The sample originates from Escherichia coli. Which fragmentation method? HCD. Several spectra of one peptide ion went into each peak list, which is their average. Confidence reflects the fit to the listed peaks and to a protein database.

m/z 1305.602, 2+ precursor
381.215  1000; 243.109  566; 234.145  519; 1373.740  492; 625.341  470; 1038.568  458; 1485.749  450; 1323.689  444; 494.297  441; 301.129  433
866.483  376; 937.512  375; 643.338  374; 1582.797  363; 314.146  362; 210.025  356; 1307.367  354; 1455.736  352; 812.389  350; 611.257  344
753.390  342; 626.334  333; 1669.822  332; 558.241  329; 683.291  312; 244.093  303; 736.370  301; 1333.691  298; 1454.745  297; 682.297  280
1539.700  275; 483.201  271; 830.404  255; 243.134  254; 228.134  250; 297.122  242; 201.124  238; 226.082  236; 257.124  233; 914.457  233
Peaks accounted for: 234.145: y2+ | 381.215: y3+ | 494.297: y4+ | 625.341: y5+ | 753.390: y6+ | 866.483: y7+ | 937.512: y8+ | 1038.568: y9+ | 1323.689: y12+ | 483.201: b4+ | 611.257: b5+ | 682.297: b6+ | 736.370: y6-NH3+ | 314.146: int NQA | 626.334: y5+ isotope
Possible identities: {"E[-18.0106]AWNQAN[+0.9840]QSGAM[+15.9949]GDLTALQMIFSK": 0.95}
Chemical formula: C112H172N30O38S2; Matched intensity: 44%